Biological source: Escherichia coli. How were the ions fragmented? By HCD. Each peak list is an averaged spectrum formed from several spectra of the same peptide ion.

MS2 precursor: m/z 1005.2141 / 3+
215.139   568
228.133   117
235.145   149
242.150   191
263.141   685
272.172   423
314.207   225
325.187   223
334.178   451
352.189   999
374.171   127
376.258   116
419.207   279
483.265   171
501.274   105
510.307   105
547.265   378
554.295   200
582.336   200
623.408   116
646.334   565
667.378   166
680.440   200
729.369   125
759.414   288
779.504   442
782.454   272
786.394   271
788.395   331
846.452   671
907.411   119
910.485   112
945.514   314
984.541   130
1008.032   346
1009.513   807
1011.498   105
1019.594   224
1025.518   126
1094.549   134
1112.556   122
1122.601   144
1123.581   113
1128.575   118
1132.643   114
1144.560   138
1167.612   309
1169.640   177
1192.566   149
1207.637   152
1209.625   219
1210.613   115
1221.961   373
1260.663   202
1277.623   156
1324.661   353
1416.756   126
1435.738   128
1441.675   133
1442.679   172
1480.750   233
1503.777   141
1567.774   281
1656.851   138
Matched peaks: b2 at 215.139; internal VQ at 228.133; y2 at 272.172; b3 at 314.207; y3 at 419.207; y4-CH4SO at 483.265; y4 at 547.265; y5-CH4SO at 582.336; b6 at 623.408; y5 at 646.334; b7 at 680.440; y6 at 759.414; b8 at 779.504; y7-CH4SO at 782.454; y7 at 846.452; y8-CH4SO at 945.514; y8 at 1009.513; y19-NH3(2+) at 1011.498; y9 at 1122.601; y22(2+) at 1167.612; y10 at 1209.625; y10 iso1 at 1210.613; y11-CH4SO at 1260.663; y11 at 1324.661; y13-CH4SO at 1416.756; y13 at 1480.750; y14-CH4SO at 1503.777; y14 at 1567.774
Peptide: TLVPVLGVPVQ[Deamidated]SAALSGVDSLYSIVQM[Oxidation]PR - very high
PTMs: deamidation on Q11 and oxidation on M27; Share of listed intensity explained: 52%; Species: Escherichia coli; Residues whose order the peaks leave open: T1-L2, P4-L6, P9-L15, G17-V18, P28-R29